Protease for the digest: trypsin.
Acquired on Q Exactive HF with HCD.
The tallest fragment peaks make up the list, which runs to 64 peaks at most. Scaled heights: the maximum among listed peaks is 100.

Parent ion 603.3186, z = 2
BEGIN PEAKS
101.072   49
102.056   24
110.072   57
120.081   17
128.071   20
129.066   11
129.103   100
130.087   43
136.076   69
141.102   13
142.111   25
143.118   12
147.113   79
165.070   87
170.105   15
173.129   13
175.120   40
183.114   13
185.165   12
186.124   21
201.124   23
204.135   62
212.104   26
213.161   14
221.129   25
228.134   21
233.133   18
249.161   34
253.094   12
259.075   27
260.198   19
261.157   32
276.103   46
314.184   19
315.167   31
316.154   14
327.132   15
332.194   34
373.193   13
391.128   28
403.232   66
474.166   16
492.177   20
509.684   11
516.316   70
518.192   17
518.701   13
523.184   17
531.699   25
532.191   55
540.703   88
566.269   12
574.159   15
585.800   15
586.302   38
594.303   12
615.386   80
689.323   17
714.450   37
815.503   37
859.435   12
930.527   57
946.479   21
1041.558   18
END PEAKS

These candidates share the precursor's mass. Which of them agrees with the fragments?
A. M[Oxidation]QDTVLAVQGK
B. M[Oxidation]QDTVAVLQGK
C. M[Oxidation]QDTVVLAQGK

Choice C, M[Oxidation]QDTVVLAQGK. Series b and y, matched ions: 10 for A, 10 for B and 12 for C.

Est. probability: 99%
Fragment annotation:
147.113,y1+
204.135,y2+
332.194,y3+
403.232,y4+
516.316,y5+
615.386,y6+
714.450,y7+
815.503,y8+
930.527,y9+
276.103,b2+
391.128,b3+
492.177,b4+
129.103,y1-H2O+
130.087,y1-NH3+
186.124,y2-H2O+
314.184,y3-H2O+
315.167,y3-NH3+
1041.558,y10-NH3+
212.104,b2-CH4SO+
259.075,b2-NH3+
327.132,b3-CH4SO+
474.166,b4-H2O+
594.303,precursor-H2O++
316.154,internal-DTV
101.072,imm Q